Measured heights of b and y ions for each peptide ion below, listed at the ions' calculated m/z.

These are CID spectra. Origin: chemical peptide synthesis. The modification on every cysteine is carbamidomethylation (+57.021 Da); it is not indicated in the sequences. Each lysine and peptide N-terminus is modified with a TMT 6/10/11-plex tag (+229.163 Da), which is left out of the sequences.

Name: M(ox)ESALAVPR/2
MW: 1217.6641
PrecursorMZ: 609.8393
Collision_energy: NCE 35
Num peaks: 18
175.119 6 y_1+
221.642 1 y_4++
272.172 34 y_2+
313.703 5 y_6++
371.240 11 y_3+
377.206 21 b_1+
442.277 33 y_4+
506.248 45 b_2+
555.361 12 y_5+
593.280 14 b_3+
626.398 9 y_6+
664.317 13 b_4+
713.430 74 y_7+
777.401 18 b_5+
842.473 43 y_8+
848.439 35 b_6+
947.507 100 b_7+
1044.560 28 b_8+

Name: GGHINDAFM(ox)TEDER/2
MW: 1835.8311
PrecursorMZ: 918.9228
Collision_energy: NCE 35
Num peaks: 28
287.192 3 b_1+
304.162 40 y_2+
344.213 2 b_2+
419.188 6 y_3+
481.272 10 b_3+
548.231 2 y_4+
594.356 12 b_4+
649.279 4 y_5+
708.399 8 b_5+
709.832 3 b_11++
747.320 1 y_12++
767.346 6 b_12++
796.314 3 y_6+
823.426 100 b_6+
831.867 4 b_13++
894.463 10 b_7+
943.383 4 y_7+
1014.420 58 y_8+
1041.531 9 b_8+
1129.447 4 y_9+
1188.567 4 b_9+
1243.490 13 y_10+
1356.574 5 y_11+
1418.657 6 b_11+
1493.633 3 y_12+
1533.684 51 b_12+
1550.654 1 y_13+
1662.727 8 b_13+

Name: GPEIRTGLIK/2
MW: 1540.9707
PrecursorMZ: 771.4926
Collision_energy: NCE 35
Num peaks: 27
287.192 14 b_1+
376.276 54 y_1+
384.244 6 b_2+
391.740 1 b_5++
442.264 2 b_6++
458.811 4 y_6++
470.774 4 b_7++
489.360 20 y_2+
513.287 94 b_3+
515.353 100 y_7++
527.316 12 b_8++
579.874 3 y_8++
583.858 24 b_9++
602.444 7 y_3+
626.371 19 b_4+
628.400 22 y_9++
659.465 28 y_4+
760.513 24 y_5+
782.472 12 b_5+
883.520 6 b_6+
916.614 13 y_6+
940.541 4 b_7+
1029.698 95 y_7+
1053.625 15 b_8+
1158.741 1 y_8+
1166.709 42 b_9+
1255.794 21 y_9+

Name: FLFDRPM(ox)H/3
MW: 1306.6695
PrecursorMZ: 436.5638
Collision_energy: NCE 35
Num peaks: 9
156.077 17 y_1+
278.637 13 y_4++
377.239 9 b_1+
400.165 13 y_3+
409.684 13 y_6++
454.763 13 b_5++
490.323 13 b_2+
576.807 100 b_7++
752.418 13 b_4+

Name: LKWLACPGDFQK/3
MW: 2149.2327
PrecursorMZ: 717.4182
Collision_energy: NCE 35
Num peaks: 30
343.254 3 b_1+
350.760 9 b_2++
376.276 19 y_1+
412.229 1 y_5++
443.799 25 b_3++
460.756 31 y_6++
500.341 41 b_4++
504.334 17 y_2+
535.860 44 b_5++
540.771 16 y_7++
615.875 100 b_6++
651.403 67 y_3+
664.402 3 b_7++
692.912 15 b_8++
700.512 4 b_2+
750.426 68 b_9++
766.430 12 y_4+
823.451 21 y_5+
886.591 3 b_3+
887.989 8 b_11++
904.500 12 y_11++
920.504 79 y_6+
999.676 11 b_4+
1070.713 17 b_5+
1080.535 14 y_7+
1151.572 14 y_8+
1230.743 15 b_6+
1264.656 4 y_9+
1450.735 1 y_10+
1499.844 2 b_9+